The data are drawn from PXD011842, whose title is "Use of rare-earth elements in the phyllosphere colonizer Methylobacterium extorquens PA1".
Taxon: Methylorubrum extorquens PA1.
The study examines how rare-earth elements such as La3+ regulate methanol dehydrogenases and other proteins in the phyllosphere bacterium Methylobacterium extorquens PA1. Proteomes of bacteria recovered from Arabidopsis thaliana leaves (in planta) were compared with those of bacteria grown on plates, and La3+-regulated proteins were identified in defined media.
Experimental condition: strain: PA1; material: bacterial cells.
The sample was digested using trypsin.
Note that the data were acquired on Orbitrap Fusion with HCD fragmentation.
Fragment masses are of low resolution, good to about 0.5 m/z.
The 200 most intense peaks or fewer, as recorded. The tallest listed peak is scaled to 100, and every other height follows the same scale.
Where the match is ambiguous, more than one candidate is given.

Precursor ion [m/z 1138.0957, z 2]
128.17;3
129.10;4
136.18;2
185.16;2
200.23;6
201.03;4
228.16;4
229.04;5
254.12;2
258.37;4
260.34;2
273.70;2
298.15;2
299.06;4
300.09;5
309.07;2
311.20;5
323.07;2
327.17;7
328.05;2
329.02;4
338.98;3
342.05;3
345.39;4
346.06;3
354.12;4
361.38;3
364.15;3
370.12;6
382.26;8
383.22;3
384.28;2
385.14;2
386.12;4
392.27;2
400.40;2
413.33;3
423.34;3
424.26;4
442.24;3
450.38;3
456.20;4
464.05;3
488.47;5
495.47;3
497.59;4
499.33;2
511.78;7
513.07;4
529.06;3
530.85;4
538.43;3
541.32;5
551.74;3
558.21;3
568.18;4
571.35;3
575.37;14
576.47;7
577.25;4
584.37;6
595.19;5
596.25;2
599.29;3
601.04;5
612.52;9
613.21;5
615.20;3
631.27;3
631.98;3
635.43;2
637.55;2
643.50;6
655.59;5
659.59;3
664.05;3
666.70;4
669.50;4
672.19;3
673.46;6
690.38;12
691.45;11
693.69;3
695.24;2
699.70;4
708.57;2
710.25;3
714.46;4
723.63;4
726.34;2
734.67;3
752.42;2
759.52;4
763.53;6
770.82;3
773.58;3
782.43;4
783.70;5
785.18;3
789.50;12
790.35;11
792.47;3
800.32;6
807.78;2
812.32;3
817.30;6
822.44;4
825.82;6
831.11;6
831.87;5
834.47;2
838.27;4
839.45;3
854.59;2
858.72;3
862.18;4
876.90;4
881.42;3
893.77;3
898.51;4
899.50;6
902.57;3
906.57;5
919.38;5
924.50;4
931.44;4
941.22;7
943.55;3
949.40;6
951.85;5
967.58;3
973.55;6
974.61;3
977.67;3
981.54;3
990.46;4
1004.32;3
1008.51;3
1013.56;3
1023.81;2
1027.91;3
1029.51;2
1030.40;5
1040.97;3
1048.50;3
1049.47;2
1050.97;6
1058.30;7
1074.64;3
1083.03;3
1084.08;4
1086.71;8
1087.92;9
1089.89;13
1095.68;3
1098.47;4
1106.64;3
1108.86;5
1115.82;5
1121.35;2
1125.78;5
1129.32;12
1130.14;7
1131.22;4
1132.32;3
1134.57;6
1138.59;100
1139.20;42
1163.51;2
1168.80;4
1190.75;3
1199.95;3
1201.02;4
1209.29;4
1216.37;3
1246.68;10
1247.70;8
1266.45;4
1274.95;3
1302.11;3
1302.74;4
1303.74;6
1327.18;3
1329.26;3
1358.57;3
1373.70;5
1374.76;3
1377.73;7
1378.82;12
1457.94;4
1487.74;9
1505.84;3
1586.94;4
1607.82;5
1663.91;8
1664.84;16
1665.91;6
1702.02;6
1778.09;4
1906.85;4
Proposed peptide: AKAVELGTQMC[Carbamidomethyl]IAIVDSGGNLK (confidence 99%)
Modifications: carbamidomethylation on C11
Chemical formula: C96H167N27O32S2
Calculated monoisotopic mass: 2274.1712 Da
Bond coverage: 15 of 21
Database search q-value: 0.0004
Protein: Formaldehyde-sensing protein EfgA (efgA, P0DX96)
Position in protein: 17-38
Neutral mass: 2274.177 Da
Residues whose order the peaks leave open: A1-K2, A3-E5, G18-N20, L21-K22
Ions assigned: b2 at 200.23 | b3-NH3 at 254.12 | y2 at 260.34 | y4-H2O at 413.33 | y5 at 488.47 | b5 at 499.33 | y6 at 575.37 | y6 M+1 at 576.47 | b6 at 612.52 | b7 at 669.50 | y7 at 690.38 | b8-H2O at 752.42 | y8 at 789.50 | b9 at 898.51 | y9 at 902.57 | y10 at 973.55 | y10 M+1 at 974.61 | b10 at 1029.51 | y11 at 1086.71 | p-H2O(2+) at 1129.32 | y12 at 1246.68 | y12 M+1 at 1247.70 | b12 at 1302.74 | b13 at 1373.70 | b13 M+1 at 1374.76 | y13 at 1377.73 | y14 at 1505.84 | y16 at 1663.91